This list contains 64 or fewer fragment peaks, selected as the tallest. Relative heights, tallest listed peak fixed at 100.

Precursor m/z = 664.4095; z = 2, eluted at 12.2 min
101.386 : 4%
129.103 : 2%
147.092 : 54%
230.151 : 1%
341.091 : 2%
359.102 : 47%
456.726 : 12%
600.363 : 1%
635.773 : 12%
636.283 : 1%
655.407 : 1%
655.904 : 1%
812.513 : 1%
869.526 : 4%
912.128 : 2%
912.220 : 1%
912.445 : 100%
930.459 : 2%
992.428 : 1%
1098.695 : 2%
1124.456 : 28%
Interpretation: KTTKGPQILVSR
Chance of being right: 0.90
Alternative assignments: -
Molecular formula: C58H106N18O17; Monoisotopic mass: 1326.7983 Da; Matched intensity: 4%; Neutral mass: 1326.804 Da
Matched peaks:
  812.513 y7
  869.526 y8
  600.363 y11++
  230.151 b2
  655.407 precursor-H2O++
  655.904 precursor-NH3++

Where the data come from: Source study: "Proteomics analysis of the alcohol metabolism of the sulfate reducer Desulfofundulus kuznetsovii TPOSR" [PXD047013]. This sample is of Desulfofundulus sp. TPOSR origin. Recorded for this sample: strain: TPOSR (DSM 110707); genome: GCF_011393055.1; material: cells; treatment: lactate (20 mM) as electron donor; time: mid-exponential phase. For digestion, trypsin was used. These are HCD spectra acquired on Orbitrap Exploris 480.